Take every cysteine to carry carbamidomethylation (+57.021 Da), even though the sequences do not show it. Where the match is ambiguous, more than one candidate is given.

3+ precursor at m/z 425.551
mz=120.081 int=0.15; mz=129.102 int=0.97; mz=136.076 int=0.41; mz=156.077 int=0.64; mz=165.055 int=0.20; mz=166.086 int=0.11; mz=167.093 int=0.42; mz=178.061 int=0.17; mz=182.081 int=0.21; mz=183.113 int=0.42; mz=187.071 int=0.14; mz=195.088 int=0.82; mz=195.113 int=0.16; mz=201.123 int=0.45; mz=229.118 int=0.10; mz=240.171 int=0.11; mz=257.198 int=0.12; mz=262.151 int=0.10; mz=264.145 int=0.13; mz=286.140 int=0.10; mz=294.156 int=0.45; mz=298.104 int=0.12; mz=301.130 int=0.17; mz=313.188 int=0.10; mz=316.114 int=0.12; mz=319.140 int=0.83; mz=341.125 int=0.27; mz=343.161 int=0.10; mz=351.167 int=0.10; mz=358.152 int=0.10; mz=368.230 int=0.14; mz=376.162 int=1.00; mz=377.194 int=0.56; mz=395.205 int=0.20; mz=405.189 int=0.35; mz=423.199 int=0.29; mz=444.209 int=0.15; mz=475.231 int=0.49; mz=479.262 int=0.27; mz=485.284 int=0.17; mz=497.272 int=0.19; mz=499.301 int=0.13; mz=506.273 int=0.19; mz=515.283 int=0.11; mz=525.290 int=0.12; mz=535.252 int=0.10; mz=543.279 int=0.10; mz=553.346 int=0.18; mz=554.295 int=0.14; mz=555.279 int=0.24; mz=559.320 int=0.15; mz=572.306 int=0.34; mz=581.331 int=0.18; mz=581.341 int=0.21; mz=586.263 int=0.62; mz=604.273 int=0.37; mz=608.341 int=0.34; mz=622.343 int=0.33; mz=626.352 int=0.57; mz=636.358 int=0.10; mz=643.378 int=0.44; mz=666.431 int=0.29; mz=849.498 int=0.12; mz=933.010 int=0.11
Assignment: KKEGEVEVGHY, probability 0.99
Chemical formula: C56H87N15O19 | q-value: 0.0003 | Taxon: Caenorhabditis elegans | Observed mass: 1273.631 Da | Residues the ladder does not order: E3-E5
Identified fragments: y1 182.081, y2 319.140, y3 376.162, y4 475.231, y5 604.273, b2 257.198, b2++ 129.102, b5 572.306, y2-H2O 301.130, y3-H2O 358.152, y5-H2O 586.263, b2-NH3 240.171, b3-H2O 368.230, b5-H2O 554.295, b5-NH3 555.279, GEV internal 286.140, VGH internal 294.156, EGE-H2O internal 298.104, EGE internal 316.114, EVGH internal 423.199, KEGE internal 444.209, immonium Y 136.076

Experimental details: Taxonomy: Caenorhabditis elegans. The study asks whether the disordered C-terminal domain of the synaptonemal complex protein SYP-4 carries phosphorylation sites that regulate meiotic crossovers in C. elegans. HA-tagged SYP-4 was immunoprecipitated from meiotic nuclei of synchronised young adults (three biological replicates; two trypsin-digested, one chymotrypsin-digested) and analysed for phosphosites. There are no treatment or genotype comparisons. Sample details: strain: syp-4::ha(ie29); gfp::cosa-1(meIs8); genotype: HA-tagged SYP-4, GFP-tagged COSA-1; material: meiotic nuclei from germline; time: young adult (48 hours after L1); medium: peptone-enriched nematode growth medium with E. coli OP50; treatment: bait: anti-HA antibody (SYP-4::HA); extract: anti-HA immunoprecipitation, in-gel digestion. Protease used: chymotrypsin.